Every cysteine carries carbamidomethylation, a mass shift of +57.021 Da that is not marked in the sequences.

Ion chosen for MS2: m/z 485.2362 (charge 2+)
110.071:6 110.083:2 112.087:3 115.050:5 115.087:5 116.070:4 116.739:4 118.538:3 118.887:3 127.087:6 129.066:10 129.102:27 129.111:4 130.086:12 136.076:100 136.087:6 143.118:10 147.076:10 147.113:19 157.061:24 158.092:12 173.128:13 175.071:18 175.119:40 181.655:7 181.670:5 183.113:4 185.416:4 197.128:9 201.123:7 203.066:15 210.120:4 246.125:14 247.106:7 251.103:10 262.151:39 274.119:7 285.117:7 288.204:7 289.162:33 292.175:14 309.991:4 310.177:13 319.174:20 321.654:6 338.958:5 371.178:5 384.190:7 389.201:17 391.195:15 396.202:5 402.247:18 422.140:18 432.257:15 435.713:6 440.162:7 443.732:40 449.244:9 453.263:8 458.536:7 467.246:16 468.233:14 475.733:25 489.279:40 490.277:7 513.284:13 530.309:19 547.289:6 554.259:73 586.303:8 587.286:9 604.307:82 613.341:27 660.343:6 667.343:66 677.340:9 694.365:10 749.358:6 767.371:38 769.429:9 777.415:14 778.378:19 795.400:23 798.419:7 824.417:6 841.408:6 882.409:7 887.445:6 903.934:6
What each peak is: 175.119 = y1; 262.151 = y2; 391.195 = y3; 554.259 = y4; 667.343 = y5; 795.400 = y6; 175.071 = b2; 158.092 = y1-NH3; 778.378 = y6-NH3; 389.201 = y6-H2O++; 157.061 = b2-H2O; 285.117 = b3-H2O; 147.076 = a2; 112.087 = imm R-NH3; 136.076 = imm Y
Ranked matches: {"SSQLYESR": 0.99}
Elemental formula: C40H64N12O16
Monoisotopic mass: 968.4563 Da
Matched intensity: 35%
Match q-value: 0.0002
Measured neutral mass: 968.458 Da
Stretches of unproven order: none

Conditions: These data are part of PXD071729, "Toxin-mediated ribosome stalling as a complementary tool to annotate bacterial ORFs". Species sampled: Mycobacterium tuberculosis H37Rv. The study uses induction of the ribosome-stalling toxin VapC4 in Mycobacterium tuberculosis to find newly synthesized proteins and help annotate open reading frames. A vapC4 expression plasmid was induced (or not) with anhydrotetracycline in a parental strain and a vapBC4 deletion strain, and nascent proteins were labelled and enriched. For digestion, trypsin was used. The instrument in this experiment was Orbitrap Eclipse.